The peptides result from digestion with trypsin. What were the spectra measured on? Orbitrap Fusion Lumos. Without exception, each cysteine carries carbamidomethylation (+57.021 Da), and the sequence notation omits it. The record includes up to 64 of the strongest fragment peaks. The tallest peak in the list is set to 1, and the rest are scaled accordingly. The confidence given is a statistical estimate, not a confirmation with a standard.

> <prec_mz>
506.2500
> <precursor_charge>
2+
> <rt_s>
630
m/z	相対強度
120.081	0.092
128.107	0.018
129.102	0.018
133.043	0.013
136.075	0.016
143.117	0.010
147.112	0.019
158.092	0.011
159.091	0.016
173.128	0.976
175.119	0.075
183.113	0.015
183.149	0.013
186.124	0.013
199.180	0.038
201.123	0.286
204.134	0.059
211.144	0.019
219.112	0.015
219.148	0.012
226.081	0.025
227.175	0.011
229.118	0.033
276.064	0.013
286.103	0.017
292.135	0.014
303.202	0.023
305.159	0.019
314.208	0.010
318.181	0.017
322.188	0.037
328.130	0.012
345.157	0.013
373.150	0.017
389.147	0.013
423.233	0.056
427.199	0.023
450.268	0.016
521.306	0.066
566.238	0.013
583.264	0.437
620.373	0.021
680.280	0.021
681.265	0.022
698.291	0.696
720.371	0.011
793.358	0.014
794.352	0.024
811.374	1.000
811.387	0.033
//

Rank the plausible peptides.
#1 SLLDCTFR [confident, 99%]

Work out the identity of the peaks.
120.08 [immonium F]; 133.04 [immonium C(cam)]; 158.09 [y1-NH3]; 173.13 [a2]; 175.12 [y1]; 183.11 [b2-H2O]; 199.18 [internal-LL-CO]; 201.12 [b2]; 227.18 [internal-LL]; 229.12 [internal-LD]; 276.06 [internal-DC]; 292.14 [y4++]; 305.16 [y2-NH3]; 314.21 [b3]; 322.19 [y2]; 389.15 [internal-LDC]; 423.23 [y3]; 566.24 [y4-NH3]; 583.26 [y4]; 680.28 [y5-H2O]; 681.27 [y5-NH3]; 698.29 [y5]; 793.36 [y6-H2O]; 794.35 [y6-NH3]; 811.37 [y6]